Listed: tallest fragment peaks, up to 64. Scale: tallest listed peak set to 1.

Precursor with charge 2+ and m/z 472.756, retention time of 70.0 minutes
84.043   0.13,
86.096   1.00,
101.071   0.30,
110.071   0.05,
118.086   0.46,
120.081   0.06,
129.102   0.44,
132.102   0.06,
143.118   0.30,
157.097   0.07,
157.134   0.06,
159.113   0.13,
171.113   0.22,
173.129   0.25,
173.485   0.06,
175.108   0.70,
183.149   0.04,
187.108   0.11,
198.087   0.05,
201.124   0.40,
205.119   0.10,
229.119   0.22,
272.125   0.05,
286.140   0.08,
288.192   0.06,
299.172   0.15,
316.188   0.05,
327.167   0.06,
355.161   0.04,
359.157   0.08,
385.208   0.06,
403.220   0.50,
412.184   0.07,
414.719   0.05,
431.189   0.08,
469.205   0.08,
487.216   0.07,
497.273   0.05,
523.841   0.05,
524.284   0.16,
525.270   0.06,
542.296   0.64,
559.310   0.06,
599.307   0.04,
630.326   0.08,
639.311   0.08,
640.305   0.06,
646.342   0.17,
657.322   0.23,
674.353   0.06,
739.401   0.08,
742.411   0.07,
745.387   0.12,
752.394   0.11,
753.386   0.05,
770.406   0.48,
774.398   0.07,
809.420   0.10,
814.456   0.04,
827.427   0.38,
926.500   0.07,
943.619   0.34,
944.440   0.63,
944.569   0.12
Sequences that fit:
1. GLQSGVDIGV (99%)
Mods: none
Chemical formula: C40H69N11O15
Theoretical neutral mass: 943.4975 Da
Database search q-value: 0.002
From protein: Calponin-2 (CNN2, Q99439)
Protein positions: 135-144
Stretches of unproven order: G1-L2, G5-V6
Labelled peaks: 118.086 y1 | 175.108 y2 | 288.192 y3 | 403.220 y4 | 559.310 y6 | 646.342 y7 | 774.398 y8 | 171.113 b2 | 299.172 b3 | 542.296 b6 | 657.322 b7 | 770.406 b8 | 827.427 b9 | 157.097 y2-18 | 385.208 y4-18 | 524.284 b6-18 | 525.270 b6-17 | 639.311 b7-18 | 752.394 b8-18 | 753.386 b8-17 | 809.420 b9-18 | 143.118 a2 | 742.411 a8 | 201.124 internal DI-28 | 229.119 internal DI | 272.125 internal GVD | 286.140 internal DIG | 359.157 internal SGVD | 84.043 immonium Q-17 | 86.096 immonium L/I | 101.071 immonium Q

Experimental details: Species of origin: Homo sapiens. Conditions of this sample: run type: fraction series; strain: SK-N-MC expressing HLA-A*02:01; material: cells; health: Ewing sarcoma; treatment: untreated; extract: HLA class I peptides (bb7.2 immunoprecipitation); fraction: 9. Enzyme: none (no digestion step). The measurements were made on Orbitrap Fusion.